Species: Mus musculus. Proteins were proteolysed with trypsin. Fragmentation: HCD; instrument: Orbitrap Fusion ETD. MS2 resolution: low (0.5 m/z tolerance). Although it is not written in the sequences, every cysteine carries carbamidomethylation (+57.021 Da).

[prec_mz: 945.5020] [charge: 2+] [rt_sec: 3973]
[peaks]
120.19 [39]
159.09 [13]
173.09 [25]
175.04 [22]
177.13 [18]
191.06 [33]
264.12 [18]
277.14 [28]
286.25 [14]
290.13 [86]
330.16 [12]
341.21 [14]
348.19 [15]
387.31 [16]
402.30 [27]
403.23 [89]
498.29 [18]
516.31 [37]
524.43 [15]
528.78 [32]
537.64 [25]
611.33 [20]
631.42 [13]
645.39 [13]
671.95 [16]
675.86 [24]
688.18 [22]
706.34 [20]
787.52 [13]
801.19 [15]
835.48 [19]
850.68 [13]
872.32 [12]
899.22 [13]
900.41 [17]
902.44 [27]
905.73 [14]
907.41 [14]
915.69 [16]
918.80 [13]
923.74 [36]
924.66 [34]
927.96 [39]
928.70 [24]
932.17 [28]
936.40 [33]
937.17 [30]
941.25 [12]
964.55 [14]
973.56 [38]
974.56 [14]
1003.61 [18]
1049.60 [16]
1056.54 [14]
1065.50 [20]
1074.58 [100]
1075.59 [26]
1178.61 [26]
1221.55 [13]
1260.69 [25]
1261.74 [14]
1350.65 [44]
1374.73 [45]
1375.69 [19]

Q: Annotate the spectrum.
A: y3 402.30, y5 631.42, y7 787.52, y9 973.56, y10 1074.58, y11 1260.69, y12 1374.73, y14++ 801.19, y15++ 850.68, b1 191.06, b2 290.13, b3 403.23, b4 516.31, y2-NH3 286.25, y10-H2O 1056.54, y10-H2O++ 528.78, b4-H2O 498.29, b7-NH3 900.41, parent-H2O++ 936.40, F immonium 120.19, W immonium 159.09, y10 M+1 1075.59, y11 M+1 1261.74, y12 M+1 1375.69

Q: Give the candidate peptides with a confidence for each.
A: [Carbamyl]-FVLINWTGEGVNDVRK (prob. 0.85)

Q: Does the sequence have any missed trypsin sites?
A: missed=1; after R15.

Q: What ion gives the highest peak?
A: Peak m/z 1074.58 -> y10: the last 10 residues (TGEGVNDVRK), charge 1+.

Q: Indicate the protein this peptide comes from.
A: Drebrin-like protein (Dbnl, Q62418), residues 79 to 94.